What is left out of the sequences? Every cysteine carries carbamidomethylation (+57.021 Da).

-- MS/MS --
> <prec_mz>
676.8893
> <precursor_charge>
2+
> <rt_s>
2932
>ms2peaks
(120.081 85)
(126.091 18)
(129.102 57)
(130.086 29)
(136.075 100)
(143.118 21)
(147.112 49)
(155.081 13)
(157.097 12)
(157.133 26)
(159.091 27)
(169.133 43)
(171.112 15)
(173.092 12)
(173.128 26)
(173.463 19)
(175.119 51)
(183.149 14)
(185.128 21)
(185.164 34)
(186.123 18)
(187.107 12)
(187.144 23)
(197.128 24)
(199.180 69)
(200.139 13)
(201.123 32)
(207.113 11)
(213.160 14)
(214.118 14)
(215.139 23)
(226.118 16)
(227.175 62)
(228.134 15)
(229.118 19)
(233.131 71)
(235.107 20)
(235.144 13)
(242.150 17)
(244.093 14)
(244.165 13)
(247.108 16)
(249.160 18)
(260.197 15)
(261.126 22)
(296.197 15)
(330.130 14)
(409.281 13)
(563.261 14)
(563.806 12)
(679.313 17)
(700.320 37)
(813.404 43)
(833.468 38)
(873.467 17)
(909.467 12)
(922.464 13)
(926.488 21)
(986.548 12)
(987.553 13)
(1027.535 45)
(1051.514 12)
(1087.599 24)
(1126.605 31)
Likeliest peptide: ILVTLLHEMQR (99%)
Mods: none
Calculated monoisotopic mass: 1351.7646 Da
Intensity explained: 25%
Observed mass: 1351.764 Da
Peak labels: 175.12: y_1, 199.18: a_2, 227.18: b_2, 409.28: b_4-H2O, 563.26: y_4, 563.81: y_9^2+, 700.32: y_5, 813.40: y_6, 909.47: y_7-NH3, 926.49: y_7, 1027.54: y_8, 1126.61: y_9

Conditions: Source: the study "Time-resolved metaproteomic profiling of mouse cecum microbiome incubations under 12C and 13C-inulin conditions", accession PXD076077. The sample was digested using trypsin. For these measurements the instrument was Orbitrap Fusion and fragmentation was done by HCD.